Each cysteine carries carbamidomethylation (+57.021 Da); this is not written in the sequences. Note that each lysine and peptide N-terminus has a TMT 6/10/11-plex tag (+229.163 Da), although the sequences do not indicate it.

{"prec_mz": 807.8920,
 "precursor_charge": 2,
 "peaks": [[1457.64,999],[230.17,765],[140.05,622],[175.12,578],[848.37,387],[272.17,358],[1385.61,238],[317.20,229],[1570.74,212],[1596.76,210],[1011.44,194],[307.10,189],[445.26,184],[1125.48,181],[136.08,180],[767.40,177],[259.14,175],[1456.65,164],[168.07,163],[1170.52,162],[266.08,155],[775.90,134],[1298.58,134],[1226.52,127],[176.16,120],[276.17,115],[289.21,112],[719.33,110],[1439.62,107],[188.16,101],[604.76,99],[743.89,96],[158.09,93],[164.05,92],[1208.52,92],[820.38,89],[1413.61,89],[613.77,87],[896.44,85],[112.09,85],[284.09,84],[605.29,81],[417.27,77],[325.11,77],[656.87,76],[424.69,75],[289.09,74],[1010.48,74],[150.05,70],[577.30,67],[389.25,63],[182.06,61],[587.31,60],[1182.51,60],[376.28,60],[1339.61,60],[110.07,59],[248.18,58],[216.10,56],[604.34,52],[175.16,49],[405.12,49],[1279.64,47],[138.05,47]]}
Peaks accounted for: 175.12 = y1 +R, 276.17 = y2 +T, 389.25 = y3 +I, 604.34 = y5 +NT, 767.40 = y6 +Y, 896.44 = y7 +E, 1010.48 = y8 +N, 1170.52 = y9 +C, 1298.58 = y10 +Q, 317.20 = b1 +S, 445.26 = b2 +Q, 605.29 = b3 +C, 719.33 = b4 +N, 848.37 = b5 +E, 1011.44 = b6 +Y, 1125.48 = b7 +N, 1226.52 = b8 +T, 1339.61 = b9 +I, 158.09 = y1-NH3, 259.14 = y2-NH3, 587.31 = y5-NH3, 1208.52 = b8-H2O, 289.21 = a1, 417.27 = a2, 577.30 = a3, 820.38 = a5, 112.09 = imm R-NH3, 136.08 = imm Y, 230.17 = tag ion
Leading candidate: SQCNEYNTITR
Assignment confidence: secure
Competing matches: n/a
Mods: only the fixed ones
Calculated mass: 1613.7671 Da
Precursor mass error: +1.5 ppm
Backbone bonds with an ion: 10 of 10
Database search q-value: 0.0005
Taxon: Nematostella vectensis
Precursor neutral mass: 1613.769 Da

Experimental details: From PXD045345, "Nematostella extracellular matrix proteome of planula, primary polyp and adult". Source species: Nematostella vectensis. Proteins were subjected to digestion with trypsin. Run on Q Exactive.